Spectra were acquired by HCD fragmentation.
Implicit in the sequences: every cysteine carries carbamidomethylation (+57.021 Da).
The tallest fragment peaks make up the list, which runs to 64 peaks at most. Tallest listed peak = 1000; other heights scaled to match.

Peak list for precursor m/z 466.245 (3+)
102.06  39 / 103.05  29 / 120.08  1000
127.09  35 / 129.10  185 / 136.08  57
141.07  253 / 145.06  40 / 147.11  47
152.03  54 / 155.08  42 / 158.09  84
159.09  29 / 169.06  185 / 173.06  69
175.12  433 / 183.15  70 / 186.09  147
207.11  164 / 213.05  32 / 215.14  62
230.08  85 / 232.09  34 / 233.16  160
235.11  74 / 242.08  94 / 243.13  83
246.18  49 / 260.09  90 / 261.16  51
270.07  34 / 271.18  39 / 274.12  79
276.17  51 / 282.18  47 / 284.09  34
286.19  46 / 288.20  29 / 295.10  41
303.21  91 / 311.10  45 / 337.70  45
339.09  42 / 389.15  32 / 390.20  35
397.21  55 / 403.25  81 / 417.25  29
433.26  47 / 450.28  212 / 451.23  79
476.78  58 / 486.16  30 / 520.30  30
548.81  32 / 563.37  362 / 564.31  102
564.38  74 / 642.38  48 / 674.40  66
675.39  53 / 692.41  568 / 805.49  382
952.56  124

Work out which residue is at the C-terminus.
Arginine, symbol R.

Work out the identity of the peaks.
175.12 (y1 +R) | 303.21 (y2 +K) | 450.28 (y3 +F) | 563.37 (y4 +L) | 282.18 (y4²⁺) | 692.41 (y5 +E) | 805.49 (y6 +L) | 403.25 (y6²⁺) | 952.56 (y7 +F) | 476.78 (y7²⁺) | 520.30 (y8²⁺ +S) | 548.81 (y9²⁺ +G) | 186.09 (b2 +AN) | 286.19 (y2-NH3) | 433.26 (y3-NH3) | 674.40 (y5-H2O) | 675.39 (y5-NH3) | 337.70 (y5-H2O²⁺) | 169.06 (b2-NH3) | 284.09 (b3-NH3) | 158.09 (a2) | 145.06 (GS internal) | 173.06 (DG internal) | 207.11 (SF-CO internal) | 215.14 (LE-CO internal) | 230.08 (ND internal) | 233.16 (FL-CO internal) | 235.11 (SF internal) | 242.08 (DGS-H2O internal) | 243.13 (LE internal) | 260.09 (DGS internal) | 261.16 (FL internal) | 276.17 (FK internal) | 390.20 (FLE internal) | 102.06 (imm E) | 120.08 (imm F)

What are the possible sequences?
ANDGSFLELFKR
Confidence: 0.99